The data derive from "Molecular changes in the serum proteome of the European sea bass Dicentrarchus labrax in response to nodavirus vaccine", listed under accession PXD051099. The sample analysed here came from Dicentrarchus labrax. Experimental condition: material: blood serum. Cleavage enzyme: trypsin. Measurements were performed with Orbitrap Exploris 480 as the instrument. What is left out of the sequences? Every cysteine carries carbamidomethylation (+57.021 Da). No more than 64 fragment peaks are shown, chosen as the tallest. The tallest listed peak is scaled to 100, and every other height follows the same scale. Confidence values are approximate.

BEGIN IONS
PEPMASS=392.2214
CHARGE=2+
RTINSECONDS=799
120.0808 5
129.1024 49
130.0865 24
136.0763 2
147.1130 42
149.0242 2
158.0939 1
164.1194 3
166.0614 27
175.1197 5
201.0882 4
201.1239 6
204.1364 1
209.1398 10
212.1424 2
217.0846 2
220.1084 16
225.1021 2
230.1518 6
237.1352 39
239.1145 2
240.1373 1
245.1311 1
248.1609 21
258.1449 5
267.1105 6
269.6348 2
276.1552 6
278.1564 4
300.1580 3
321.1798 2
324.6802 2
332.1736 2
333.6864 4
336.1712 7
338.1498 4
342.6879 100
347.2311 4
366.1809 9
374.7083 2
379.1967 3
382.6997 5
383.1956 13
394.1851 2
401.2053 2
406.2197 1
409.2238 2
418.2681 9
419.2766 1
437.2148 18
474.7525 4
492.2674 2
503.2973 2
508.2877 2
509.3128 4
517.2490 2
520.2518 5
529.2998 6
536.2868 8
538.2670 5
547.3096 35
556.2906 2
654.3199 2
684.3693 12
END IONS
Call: VHEAVTK
Reliability: 0.99
Modified residues: none | Mass error: -0.5 ppm | Bond coverage: 6 of 6 | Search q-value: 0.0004 | Protein match: Cystatin fetuin-A-type domain-containing protein (ahsg1, A0A8P4FWC9) | Position in protein: 156-162
Peak assignments: y1 147.1130; y2 248.1609; y3 347.2311; y4 418.2681; y5 547.3096; y6 684.3693; y6^2 342.6879; b2 237.1352; b3 366.1809; b4 437.2148; b5 536.2868; y1-H2O 129.1024; y1-NH3 130.0865; y2-H2O 230.1518; y4-NH3^2 201.1239; y5-H2O 529.2998; y6-H2O^2 333.6864; a2 209.1398; a4 409.2238; a5 508.2877; EA internal 201.0882; HE-CO internal 239.1145; HE internal 267.1105; EAV internal 300.1580; EAVT internal 401.2053